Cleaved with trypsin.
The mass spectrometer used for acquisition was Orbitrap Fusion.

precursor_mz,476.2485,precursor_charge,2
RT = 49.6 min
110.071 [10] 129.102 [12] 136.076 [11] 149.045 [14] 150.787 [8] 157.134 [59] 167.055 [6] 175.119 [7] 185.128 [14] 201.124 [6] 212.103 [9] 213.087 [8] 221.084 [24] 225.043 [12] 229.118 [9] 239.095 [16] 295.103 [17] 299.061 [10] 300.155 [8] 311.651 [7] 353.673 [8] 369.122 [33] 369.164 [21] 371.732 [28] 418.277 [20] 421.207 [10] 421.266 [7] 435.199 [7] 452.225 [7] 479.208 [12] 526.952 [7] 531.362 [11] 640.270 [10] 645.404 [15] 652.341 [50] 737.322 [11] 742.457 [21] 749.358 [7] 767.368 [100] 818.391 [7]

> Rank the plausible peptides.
{"ALDSINYR": "98%"}

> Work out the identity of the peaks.
  136.076 Imm-Y
  157.134 a2
  175.119 y1
  185.128 b2
  201.124 internal SI
  229.118 internal LD
  300.155 b3
  435.199 y3-NH3
  452.225 y3
  652.341 y5
  749.358 y6-H2O
  767.368 y6

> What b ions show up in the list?
b2 and b3.